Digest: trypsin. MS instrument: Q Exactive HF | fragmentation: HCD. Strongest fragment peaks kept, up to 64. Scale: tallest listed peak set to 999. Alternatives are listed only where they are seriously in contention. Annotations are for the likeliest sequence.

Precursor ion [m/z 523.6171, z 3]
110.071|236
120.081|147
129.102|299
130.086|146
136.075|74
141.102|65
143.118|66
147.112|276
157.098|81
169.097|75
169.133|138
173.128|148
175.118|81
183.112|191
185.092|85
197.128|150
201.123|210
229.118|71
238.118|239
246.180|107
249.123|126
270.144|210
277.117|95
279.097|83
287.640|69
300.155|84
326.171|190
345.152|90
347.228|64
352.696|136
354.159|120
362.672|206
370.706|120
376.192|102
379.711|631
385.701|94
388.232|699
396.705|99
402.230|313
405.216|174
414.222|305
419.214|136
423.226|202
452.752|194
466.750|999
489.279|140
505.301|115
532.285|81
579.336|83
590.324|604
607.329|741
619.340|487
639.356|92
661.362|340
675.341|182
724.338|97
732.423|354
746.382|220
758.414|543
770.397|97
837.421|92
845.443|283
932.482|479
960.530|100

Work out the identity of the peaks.
y1 +K 147.112
y2 +V 246.180
y3 +T 347.228
y5 +SA 505.301
y6 +N 619.340
y7 +L 732.423
y9 +DL 960.530
b6 724.338
b6 2+ 362.672
b7 +L 837.421
b7 2+ 419.214
y1-H2O 129.102
y1-NH3 130.086
y4-NH3 2+ 201.123
b6-NH3 2+ 354.159
b8-H2O 2+ 466.750
imm H 110.071

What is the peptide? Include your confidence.
HKNTQDLLNSATVK
Chance of being right: 99%

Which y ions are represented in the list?
y1, y2, y3, y5, y6, y7 and y9.

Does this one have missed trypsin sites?
The number of missed sites is 1: after K2.

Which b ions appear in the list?
b6 and b7.